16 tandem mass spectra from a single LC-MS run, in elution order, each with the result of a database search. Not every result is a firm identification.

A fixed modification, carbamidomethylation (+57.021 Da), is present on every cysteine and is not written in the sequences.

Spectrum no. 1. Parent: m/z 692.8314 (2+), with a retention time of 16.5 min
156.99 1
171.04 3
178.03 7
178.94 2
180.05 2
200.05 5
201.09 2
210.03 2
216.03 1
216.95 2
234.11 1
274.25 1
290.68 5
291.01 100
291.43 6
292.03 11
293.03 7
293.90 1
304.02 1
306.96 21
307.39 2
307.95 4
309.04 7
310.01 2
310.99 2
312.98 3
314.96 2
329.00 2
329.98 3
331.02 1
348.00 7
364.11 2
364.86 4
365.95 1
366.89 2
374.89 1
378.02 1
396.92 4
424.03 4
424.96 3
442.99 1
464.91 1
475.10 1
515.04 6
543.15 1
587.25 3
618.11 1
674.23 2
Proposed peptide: unknown

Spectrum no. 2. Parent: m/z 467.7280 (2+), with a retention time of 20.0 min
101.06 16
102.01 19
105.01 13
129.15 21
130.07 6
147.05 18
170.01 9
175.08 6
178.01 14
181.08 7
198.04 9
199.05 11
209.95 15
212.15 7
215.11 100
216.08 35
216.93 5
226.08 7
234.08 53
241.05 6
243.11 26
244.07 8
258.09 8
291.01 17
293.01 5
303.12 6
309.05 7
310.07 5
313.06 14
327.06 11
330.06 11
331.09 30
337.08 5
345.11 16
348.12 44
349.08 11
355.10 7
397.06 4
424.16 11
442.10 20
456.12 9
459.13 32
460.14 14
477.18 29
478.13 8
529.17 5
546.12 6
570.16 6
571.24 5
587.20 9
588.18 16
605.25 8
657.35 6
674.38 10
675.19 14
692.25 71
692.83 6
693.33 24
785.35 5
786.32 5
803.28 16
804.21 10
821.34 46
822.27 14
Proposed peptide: IESQENSK (very high)
Elemental formula: C37H63N11O17
Calculated monoisotopic mass: 933.4403 Da
Explained intensity: 55%
Bond coverage: 7 of 7
Identified fragments:
129.15 → y1-H2O
147.05 → y1
215.11 → a2
226.08 → b2-NH3
234.08 → y2
243.11 → b2
303.12 → y5 2+
330.06 → b3
331.09 → y3-NH3
348.12 → y3
477.18 → y4
478.13 → y4 iso1
570.16 → b5-NH3
587.20 → b5
588.18 → y5-NH3
605.25 → y5
675.19 → y6-NH3
692.25 → y6
803.28 → y7-H2O
804.21 → y7-H2O iso1
821.34 → y7
822.27 → y7 iso1

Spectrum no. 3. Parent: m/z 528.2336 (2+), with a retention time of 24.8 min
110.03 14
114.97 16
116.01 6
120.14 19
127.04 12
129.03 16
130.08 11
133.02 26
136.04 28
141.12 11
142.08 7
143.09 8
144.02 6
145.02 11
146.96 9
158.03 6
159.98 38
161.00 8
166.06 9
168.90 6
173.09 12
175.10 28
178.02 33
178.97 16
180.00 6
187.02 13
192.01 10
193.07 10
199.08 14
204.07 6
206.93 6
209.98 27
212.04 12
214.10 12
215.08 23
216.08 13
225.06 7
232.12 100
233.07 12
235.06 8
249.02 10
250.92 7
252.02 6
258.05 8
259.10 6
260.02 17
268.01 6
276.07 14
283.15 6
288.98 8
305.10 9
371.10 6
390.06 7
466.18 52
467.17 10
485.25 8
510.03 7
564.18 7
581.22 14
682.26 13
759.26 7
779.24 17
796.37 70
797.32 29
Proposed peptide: CVNTDGSFR (very high)
Elemental formula: C42H66N14O16S
Calculated monoisotopic mass: 1054.4502 Da
Explained intensity: 43%
Bond coverage: 5 of 8
Identified fragments:
120.14 → immonium F
133.02 → a1
158.03 → y1-NH3
175.10 → y1
232.12 → a2
260.02 → b2
305.10 → y2-NH3
466.18 → y4
467.17 → y4 iso1
564.18 → y5-NH3
581.22 → y5
682.26 → y6
779.24 → y7-NH3
796.37 → y7
797.32 → y7 iso1

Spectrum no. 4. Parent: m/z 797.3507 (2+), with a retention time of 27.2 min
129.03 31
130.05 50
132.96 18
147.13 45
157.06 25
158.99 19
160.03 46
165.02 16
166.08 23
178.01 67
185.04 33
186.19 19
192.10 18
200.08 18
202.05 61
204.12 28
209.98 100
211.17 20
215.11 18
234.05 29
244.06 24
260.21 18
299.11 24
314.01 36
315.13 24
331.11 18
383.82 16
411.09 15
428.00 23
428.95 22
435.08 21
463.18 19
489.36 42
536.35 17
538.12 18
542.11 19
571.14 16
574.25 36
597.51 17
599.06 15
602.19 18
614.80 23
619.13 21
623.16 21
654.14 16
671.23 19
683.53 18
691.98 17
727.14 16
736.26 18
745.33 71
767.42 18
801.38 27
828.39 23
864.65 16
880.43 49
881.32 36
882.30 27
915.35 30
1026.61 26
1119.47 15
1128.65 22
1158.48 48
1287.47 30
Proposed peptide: no peptide assigned

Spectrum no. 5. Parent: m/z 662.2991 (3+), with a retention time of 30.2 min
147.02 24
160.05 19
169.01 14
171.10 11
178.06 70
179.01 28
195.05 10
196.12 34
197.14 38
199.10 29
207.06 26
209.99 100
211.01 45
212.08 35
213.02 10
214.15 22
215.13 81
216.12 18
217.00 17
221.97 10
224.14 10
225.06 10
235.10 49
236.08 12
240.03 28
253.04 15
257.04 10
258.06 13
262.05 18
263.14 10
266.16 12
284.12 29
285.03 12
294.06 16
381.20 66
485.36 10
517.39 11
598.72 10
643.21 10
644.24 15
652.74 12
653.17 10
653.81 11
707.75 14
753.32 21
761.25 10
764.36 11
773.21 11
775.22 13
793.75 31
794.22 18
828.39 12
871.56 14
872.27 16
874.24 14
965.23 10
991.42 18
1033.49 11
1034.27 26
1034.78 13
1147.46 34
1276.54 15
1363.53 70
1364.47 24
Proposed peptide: QLSELCTERDPCDPHK (high)
Elemental formula: C80H129N25O30S2
Calculated monoisotopic mass: 1983.8779 Da
Explained intensity: 18%
Bond coverage: 7 of 15
Identified fragments:
147.02 → y1
214.15 → a2
224.14 → b2-H2O
266.16 → y2-H2O
284.12 → y2
381.20 → y3
707.75 → y11 2+
753.32 → y6
764.36 → y12 2+
793.75 → b13-H2O 2+
872.27 → y14 2+

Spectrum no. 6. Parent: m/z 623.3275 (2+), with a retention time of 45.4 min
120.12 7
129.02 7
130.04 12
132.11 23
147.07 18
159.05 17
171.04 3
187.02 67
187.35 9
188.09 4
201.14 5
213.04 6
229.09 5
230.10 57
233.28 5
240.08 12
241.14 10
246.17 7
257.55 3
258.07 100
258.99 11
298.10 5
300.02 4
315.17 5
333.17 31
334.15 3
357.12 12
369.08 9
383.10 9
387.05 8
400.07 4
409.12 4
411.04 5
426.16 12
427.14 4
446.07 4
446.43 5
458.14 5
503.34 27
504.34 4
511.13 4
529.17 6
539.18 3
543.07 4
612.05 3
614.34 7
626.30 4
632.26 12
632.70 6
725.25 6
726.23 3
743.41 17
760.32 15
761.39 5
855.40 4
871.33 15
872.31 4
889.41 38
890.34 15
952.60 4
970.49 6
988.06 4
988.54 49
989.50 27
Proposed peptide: AWVEQEGISVK (very high)
Elemental formula: C56H88N14O18
Calculated monoisotopic mass: 1244.6401 Da
Explained intensity: 65%
Bond coverage: 8 of 10
Identified fragments:
129.02 → y1-H2O
130.04 → y1-NH3
147.07 → y1
159.05 → immonium W
229.09 → y2-NH3
230.10 → a2
240.08 → b2-H2O
246.17 → y2
258.07 → b2
315.17 → y3-H2O
333.17 → y3
357.12 → b3
458.14 → a4
503.34 → y5
504.34 → y5 iso1
632.26 → y6
725.25 → b6-H2O
743.41 → b6 or y7-NH3
760.32 → y7
761.39 → y7 iso1
871.33 → y8-H2O
889.41 → y8
890.34 → y8 iso1
970.49 → y9-H2O
988.54 → y9
989.50 → y9 iso1

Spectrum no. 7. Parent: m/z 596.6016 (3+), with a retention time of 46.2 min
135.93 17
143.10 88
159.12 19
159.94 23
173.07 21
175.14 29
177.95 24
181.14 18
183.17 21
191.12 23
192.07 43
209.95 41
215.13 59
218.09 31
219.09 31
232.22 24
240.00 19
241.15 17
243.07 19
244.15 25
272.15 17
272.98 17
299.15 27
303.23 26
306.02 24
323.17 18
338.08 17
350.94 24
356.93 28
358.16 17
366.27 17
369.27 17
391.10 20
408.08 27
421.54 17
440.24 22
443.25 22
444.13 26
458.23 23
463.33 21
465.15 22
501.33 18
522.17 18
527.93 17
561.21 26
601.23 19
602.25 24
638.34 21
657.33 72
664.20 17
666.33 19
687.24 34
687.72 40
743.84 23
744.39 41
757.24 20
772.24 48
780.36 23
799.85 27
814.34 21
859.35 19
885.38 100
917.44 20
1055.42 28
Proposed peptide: no peptide assigned

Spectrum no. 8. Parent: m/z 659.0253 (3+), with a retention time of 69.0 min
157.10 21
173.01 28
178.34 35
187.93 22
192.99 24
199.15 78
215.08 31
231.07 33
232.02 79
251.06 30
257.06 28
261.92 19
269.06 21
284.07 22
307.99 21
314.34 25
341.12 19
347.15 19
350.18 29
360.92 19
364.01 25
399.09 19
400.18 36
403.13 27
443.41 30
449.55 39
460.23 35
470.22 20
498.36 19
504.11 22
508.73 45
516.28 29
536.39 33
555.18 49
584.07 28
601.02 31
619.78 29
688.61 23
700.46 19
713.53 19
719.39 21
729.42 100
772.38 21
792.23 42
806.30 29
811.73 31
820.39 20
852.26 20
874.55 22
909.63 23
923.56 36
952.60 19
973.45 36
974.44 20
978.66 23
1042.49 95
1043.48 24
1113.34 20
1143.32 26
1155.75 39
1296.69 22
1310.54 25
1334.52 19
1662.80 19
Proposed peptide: AGQDVVLHLPTDGVILDGR (very high)
Elemental formula: C86H143N25O28
Calculated monoisotopic mass: 1974.0534 Da
Explained intensity: 30%
Bond coverage: 9 of 18
Identified fragments:
157.10 → y1-H2O
215.08 → y2-NH3
231.07 → y4 2+
232.02 → y2
257.06 → b3
347.15 → y3
460.23 → y4
516.28 → b10 2+
729.42 → y7
820.39 → b8
952.60 → y18 2+
1042.49 → y10
1043.48 → y10 iso1
1155.75 → y11

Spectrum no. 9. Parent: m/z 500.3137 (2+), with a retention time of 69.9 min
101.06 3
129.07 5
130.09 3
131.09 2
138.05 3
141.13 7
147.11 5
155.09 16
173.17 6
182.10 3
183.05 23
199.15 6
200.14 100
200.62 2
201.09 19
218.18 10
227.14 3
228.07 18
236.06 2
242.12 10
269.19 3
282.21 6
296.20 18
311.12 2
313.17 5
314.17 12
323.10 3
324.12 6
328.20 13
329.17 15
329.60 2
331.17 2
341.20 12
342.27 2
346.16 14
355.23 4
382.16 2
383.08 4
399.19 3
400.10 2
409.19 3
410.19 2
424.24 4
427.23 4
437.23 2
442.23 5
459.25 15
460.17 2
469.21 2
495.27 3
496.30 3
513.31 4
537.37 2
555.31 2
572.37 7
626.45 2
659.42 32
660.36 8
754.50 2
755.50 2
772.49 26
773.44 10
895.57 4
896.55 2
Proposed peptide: NLLSLLQAK (very high)
Elemental formula: C45H82N12O13
Calculated monoisotopic mass: 998.6124 Da
Explained intensity: 61%
Bond coverage: 7 of 8
Identified fragments:
129.07 → y1-H2O
147.11 → y1
200.14 → a2
218.18 → y2
228.07 → b2
313.17 → a3
323.10 → b3-H2O
324.12 → b3-NH3
328.20 → y3-H2O
329.17 → y3-NH3
341.20 → b3
346.16 → y3
442.23 → y4-NH3
459.25 → y4
460.17 → y4 iso1
513.31 → a5
555.31 → y5-NH3
572.37 → y5
626.45 → a6
659.42 → y6
660.36 → y6 iso1
772.49 → y7
773.44 → y7 iso1

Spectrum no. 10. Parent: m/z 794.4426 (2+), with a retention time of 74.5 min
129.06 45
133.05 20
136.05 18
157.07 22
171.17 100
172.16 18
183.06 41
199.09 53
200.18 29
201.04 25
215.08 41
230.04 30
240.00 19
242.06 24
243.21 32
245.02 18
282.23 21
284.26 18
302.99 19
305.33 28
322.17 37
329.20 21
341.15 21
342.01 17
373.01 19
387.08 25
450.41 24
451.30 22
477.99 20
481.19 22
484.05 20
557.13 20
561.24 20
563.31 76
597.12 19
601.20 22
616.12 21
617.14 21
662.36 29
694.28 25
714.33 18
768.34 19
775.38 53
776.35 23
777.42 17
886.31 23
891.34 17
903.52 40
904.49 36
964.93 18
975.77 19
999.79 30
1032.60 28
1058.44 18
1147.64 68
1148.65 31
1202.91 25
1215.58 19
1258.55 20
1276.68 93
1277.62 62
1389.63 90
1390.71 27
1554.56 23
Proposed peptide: VVIEDEQLVLGAFR (very high)
Elemental formula: C72H118N18O22
Calculated monoisotopic mass: 1586.8668 Da
Explained intensity: 44%
Bond coverage: 9 of 13
Identified fragments:
157.07 → y1-H2O
171.17 → a2
199.09 → b2
284.26 → a3
322.17 → y2
563.31 → y5
662.36 → y6
775.38 → y7
776.35 → y7 iso1
903.52 → y8
1032.60 → y9
1147.64 → y10
1148.65 → y10 iso1
1276.68 → y11
1277.62 → y11 iso1
1389.63 → y12
1390.71 → y12 iso1

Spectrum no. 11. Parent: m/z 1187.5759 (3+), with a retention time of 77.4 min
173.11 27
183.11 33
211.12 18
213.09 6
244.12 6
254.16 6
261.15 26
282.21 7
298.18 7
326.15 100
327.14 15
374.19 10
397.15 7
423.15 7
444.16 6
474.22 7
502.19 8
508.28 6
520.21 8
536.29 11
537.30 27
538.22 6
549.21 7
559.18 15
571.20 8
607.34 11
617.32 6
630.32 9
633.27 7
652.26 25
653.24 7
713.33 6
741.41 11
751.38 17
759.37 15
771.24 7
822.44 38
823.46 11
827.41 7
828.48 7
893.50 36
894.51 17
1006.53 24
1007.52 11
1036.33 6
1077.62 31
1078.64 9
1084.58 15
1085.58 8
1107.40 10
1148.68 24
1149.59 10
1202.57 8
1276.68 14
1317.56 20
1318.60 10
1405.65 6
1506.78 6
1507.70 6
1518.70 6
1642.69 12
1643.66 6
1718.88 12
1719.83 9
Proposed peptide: SIPLDPIAGYKEPACDDPDTEQAALAAVDYINK (very high)
Elemental formula: C156H242N38O55S
Calculated monoisotopic mass: 3559.7028 Da
Explained intensity: 52%
Bond coverage: 15 of 32
Identified fragments:
173.11 → a2
183.11 → b2-H2O
244.12 → y2-NH3
261.15 → y2
298.18 → b3
374.19 → y3
508.28 → b5-H2O
520.21 → y4-NH3
537.30 → y4
538.22 → y4 iso1
652.26 → y5
653.24 → y5 iso1
751.38 → y6
822.44 → y7
823.46 → y7 iso1
893.50 → y8
894.51 → y8 iso1
1006.53 → y9
1007.52 → y9 iso1
1077.62 → y10
1148.68 → y11
1149.59 → y11 iso1
1276.68 → y12
1506.78 → y14
1507.70 → y14 iso1
1518.70 → y28 2+
1718.88 → y16
1719.83 → y16 iso1

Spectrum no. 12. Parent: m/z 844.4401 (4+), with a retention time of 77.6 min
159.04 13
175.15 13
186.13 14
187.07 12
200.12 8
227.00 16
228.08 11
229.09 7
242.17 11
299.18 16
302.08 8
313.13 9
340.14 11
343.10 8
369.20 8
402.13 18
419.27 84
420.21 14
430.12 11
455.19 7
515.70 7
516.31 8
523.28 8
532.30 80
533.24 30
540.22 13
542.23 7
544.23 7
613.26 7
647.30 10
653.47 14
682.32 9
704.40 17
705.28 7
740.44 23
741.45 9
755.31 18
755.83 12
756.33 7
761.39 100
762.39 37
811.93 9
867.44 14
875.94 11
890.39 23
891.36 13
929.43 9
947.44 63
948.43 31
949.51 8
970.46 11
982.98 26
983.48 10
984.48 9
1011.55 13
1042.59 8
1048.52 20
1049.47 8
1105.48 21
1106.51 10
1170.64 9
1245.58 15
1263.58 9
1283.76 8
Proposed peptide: IKANLLSPFGKNPELQVDFGTGTGEGGDIPFR (very high)
Elemental formula: C152H236N40O47
Calculated monoisotopic mass: 3373.7307 Da
Explained intensity: 70%
Bond coverage: 20 of 31
Identified fragments:
175.15 → y1
242.17 → b2
313.13 → b3
419.27 → y3
420.21 → y3 iso1
523.28 → b5-NH3
532.30 → y4
533.24 → y4 iso1
540.22 → b5
647.30 → y5
653.47 → b6
704.40 → y6
705.28 → y6 iso1
740.44 → b7
741.45 → b7 iso1
761.39 → y7
762.39 → y7 iso1
811.93 → b15 2+
875.94 → b16 2+
890.39 → y8
891.36 → y8 iso1
929.43 → y9-H2O
947.44 → y9
948.43 → y9 iso1
982.98 → b18 2+
1048.52 → y10
1049.47 → y10 iso1
1105.48 → y11
1106.51 → y11 iso1
1245.58 → y13-H2O
1263.58 → y13
1283.76 → b12

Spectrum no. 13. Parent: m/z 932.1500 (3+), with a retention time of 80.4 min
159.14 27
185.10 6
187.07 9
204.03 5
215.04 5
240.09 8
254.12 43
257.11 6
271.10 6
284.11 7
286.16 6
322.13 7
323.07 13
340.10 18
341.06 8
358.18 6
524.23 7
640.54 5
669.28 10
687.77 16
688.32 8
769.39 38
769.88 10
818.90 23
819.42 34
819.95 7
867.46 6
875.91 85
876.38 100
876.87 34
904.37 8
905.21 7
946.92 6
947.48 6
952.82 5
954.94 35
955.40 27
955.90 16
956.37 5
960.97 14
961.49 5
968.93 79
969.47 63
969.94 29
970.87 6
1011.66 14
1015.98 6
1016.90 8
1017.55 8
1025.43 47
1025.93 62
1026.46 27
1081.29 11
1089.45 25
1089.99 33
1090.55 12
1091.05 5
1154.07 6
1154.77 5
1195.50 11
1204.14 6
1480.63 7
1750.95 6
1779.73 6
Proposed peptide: no peptide assigned

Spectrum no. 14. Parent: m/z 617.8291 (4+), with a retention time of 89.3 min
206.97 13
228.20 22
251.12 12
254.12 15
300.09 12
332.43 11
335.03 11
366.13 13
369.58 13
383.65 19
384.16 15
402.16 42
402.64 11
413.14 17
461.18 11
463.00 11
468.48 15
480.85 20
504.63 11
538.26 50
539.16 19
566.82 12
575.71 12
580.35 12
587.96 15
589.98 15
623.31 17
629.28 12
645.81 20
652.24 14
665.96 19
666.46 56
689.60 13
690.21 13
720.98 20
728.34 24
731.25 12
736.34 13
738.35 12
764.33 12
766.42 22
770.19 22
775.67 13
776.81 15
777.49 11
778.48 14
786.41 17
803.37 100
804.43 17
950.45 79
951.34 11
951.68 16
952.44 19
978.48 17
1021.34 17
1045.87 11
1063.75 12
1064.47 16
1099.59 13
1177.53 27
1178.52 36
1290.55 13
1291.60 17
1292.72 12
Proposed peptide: [Acetyl]-TKLEDHLEGIINIFHQYSIR (very high)
Elemental formula: C112H174N30O33
Calculated monoisotopic mass: 2467.2860 Da
Explained intensity: 52%
Bond coverage: 10 of 19
Identified fragments:
254.12 → b2-H2O
383.65 → b6 2+
402.16 → y6 2+
504.63 → b8 2+
538.26 → y4
539.16 → y4 iso1
589.98 → b10 2+
629.28 → b5
645.81 → y10 2+
666.46 → y5
738.35 → a6
766.42 → b6
786.41 → y13-H2O 2+ or y6-NH3
803.37 → y6
804.43 → y6 iso1
950.45 → y7
951.34 → y7 iso1
978.48 → y16 2+
1177.53 → y9
1178.52 → b10
1290.55 → y10
1291.60 → b11
1292.72 → b11 iso1

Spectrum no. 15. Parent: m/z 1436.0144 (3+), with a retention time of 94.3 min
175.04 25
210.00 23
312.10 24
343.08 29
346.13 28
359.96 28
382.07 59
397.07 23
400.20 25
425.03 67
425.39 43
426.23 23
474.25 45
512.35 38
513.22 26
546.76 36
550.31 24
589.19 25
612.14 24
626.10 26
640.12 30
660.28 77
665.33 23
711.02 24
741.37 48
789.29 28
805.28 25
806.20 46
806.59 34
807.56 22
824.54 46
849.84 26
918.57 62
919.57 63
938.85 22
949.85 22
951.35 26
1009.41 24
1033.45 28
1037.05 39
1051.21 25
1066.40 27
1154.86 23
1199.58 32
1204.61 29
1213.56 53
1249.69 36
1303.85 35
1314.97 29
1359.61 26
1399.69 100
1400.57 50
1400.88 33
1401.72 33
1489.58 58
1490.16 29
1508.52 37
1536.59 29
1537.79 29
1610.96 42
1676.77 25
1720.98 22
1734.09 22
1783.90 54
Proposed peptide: [Gln->pyro-Glu]-QEALSQTTISWTPFQESSEYIISCHPVGIDEEPLQFR (high)
Elemental formula: C192H285N47O64S
Calculated monoisotopic mass: 4305.0212 Da
Explained intensity: 34%
Bond coverage: 15 of 36
Identified fragments:
175.04 → y1
312.10 → b3
425.03 → b4
512.35 → b5
640.12 → b6
660.28 → y5
665.33 → b12 2+
741.37 → b7
789.29 → y6
918.57 → y7
1033.45 → y8
1399.69 → y12
1400.57 → y12 iso1
1489.58 → y25 2+
1536.59 → y13
1676.77 → y28 2+
1783.90 → y15

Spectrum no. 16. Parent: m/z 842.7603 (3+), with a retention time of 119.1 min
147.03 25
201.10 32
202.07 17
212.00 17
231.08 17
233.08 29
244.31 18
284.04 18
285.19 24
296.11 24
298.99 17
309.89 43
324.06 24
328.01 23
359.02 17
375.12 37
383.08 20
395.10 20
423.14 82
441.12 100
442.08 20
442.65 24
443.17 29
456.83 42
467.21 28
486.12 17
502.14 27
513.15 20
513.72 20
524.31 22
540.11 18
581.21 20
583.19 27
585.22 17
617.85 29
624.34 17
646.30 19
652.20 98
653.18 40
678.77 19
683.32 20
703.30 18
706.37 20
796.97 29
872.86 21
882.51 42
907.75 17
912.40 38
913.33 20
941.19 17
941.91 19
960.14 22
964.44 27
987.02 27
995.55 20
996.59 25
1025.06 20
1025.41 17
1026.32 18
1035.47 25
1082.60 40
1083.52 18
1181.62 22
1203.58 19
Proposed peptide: no reliable match

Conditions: Peptides were generated by digestion with trypsin. Acquired with HCD fragmentation. Low-resolution MS/MS; allow 0.5 m/z on fragment masses.